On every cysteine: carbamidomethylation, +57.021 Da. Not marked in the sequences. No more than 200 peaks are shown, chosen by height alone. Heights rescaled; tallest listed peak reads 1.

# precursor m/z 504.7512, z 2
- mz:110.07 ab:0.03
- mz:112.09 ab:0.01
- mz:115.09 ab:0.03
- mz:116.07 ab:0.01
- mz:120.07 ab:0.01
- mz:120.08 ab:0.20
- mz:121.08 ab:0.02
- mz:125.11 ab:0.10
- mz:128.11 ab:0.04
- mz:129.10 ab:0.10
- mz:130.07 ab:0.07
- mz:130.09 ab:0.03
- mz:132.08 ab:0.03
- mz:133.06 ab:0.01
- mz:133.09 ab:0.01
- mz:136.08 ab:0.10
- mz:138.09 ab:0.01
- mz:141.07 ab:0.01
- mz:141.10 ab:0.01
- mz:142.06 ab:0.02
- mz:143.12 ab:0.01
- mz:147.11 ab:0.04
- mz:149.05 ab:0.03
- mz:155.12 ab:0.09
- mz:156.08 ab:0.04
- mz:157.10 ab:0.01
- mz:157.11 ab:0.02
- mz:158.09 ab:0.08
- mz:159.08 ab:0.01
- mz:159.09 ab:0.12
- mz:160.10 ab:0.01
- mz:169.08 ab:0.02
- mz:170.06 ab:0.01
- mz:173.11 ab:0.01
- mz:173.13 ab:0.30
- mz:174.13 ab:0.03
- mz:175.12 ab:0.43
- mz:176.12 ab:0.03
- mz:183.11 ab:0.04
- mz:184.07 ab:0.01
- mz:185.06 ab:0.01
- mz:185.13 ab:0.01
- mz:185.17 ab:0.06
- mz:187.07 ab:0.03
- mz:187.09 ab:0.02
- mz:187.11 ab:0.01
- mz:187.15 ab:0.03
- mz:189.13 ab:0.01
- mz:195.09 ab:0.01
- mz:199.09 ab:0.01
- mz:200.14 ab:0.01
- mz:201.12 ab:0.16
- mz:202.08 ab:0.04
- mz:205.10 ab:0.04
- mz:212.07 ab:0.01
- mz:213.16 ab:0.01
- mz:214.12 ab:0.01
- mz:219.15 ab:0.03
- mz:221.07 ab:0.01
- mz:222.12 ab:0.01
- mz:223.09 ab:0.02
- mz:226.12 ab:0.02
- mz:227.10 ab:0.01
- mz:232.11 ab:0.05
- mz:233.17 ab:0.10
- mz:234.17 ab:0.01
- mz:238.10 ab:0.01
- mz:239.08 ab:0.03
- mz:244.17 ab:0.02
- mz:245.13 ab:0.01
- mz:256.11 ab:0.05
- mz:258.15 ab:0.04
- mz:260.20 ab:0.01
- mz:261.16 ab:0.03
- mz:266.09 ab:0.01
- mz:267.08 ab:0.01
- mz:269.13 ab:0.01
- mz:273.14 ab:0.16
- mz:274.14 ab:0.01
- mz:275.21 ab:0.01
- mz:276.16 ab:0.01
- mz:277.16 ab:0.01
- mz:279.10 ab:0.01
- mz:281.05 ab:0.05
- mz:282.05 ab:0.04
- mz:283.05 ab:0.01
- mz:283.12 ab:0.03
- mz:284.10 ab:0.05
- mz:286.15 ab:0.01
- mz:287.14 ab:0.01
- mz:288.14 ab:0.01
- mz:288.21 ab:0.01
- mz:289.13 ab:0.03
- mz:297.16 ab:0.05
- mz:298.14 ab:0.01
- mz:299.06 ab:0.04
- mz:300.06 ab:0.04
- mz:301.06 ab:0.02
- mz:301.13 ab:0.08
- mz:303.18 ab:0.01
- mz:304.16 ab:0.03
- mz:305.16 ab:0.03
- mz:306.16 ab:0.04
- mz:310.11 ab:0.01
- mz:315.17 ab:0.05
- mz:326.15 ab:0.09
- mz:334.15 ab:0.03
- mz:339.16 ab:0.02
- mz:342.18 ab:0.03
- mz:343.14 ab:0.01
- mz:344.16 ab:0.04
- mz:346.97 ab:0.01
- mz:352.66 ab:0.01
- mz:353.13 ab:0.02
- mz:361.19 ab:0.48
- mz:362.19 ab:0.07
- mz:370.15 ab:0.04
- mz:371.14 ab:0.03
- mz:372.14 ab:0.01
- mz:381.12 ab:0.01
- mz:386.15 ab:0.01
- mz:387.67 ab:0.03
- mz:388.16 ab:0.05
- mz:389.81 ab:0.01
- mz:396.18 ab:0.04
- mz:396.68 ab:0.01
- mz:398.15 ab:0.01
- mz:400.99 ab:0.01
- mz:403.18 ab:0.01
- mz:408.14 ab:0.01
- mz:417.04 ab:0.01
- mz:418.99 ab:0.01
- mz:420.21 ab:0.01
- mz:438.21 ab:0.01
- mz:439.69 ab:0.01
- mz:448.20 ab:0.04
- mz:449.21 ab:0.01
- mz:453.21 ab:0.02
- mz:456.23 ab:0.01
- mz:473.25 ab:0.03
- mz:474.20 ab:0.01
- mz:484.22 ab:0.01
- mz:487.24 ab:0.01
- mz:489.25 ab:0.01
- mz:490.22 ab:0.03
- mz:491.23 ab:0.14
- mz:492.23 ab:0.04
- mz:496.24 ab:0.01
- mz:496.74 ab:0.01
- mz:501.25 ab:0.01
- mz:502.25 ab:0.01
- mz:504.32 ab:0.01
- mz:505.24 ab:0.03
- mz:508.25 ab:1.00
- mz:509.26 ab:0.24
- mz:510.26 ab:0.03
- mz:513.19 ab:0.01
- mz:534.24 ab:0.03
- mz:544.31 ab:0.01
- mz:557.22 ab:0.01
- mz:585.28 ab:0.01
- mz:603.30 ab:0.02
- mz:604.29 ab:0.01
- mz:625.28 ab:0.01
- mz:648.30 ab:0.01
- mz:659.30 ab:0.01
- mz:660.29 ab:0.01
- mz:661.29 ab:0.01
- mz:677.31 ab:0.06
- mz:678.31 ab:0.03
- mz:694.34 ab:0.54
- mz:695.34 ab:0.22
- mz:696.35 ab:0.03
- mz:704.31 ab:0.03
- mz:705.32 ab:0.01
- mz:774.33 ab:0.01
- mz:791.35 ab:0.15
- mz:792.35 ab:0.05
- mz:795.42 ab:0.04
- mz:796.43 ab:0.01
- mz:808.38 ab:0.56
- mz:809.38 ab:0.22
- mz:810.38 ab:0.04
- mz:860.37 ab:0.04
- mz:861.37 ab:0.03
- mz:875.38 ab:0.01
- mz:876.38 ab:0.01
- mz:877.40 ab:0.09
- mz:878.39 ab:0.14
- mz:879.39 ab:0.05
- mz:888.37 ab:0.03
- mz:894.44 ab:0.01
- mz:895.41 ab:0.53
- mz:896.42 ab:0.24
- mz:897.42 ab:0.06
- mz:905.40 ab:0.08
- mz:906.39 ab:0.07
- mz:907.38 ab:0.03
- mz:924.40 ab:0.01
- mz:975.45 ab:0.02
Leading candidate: LSNWFGER (0.99)
Elemental formula: C46H65N13O13; Monoisotopic mass: 1007.4825 Da; Precursor mass error: +5.3 ppm; Protein: Gem-associated protein 2 (GEMIN2, O14893); Residues: 198-205; Taxon: Homo sapiens; Neutral mass: 1007.488 Da; Residues the ladder does not order: none
Fragment annotation: immonium R-NH3 (112.09) | immonium F (120.08) | immonium F M+1 (121.08) | y1-H2O (157.11) | y1-NH3 (158.09) | int. GE-CO (159.08) | immonium W (159.09) | immonium W M+1 (160.10) | a2 (173.13) | a2 M+1 (174.13) | y1 (175.12) | y1 M+1 (176.12) | b2-H2O (183.11) | int. SN-H2O (184.07) | int. GE (187.07) | b2 (201.12) | int. SN (202.08) | int. FG (205.10) | int. NW-CO (273.14) | int. NW-CO M+1 (274.14) | y2-H2O (286.15) | y2-NH3 (287.14) | b3-H2O (297.16) | b3-NH3 (298.14) | int. NW (301.13) | y2 (304.16) | b3 (315.17) | y3-NH3 (344.16) | y3 (361.19) | y3 M+1 (362.19) | int. SNW-H2O (370.15) | int. SNW (388.16) | y6-NH3(2+) (396.18) | y6-NH3(2+) M+1 (396.68) | y7-NH3(2+) (439.69) | int. NWF (448.20) | int. NWF M+1 (449.21) | a4 (473.25) | b4-NH3 (484.22) | y4-NH3 (491.23) | y4-NH3 M+1 (492.23) | precursor-NH3(2+) (496.24) | precursor-NH3(2+) M+1 (496.74) | b4 (501.25) | b4 M+1 (502.25) | y4 (508.25) | y4 M+1 (509.26) | y4 M+2 (510.26) | y5-NH3 (677.31) | y5-NH3 M+1 (678.31) | y5 (694.34) | y5 M+1 (695.34) | y5 M+2 (696.35) | y6-NH3 (791.35) | y6-NH3 M+1 (792.35) | y6 (808.38) | y6 M+1 (809.38) | y6 M+2 (810.38) | y7-H2O (877.40) | y7-NH3 (878.39) | y7-NH3 M+1 (879.39) | y7 (895.41) | y7 M+1 (896.42) | y7 M+2 (897.42)

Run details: The biological source of the sample is Homo sapiens. The fragments were produced by HCD.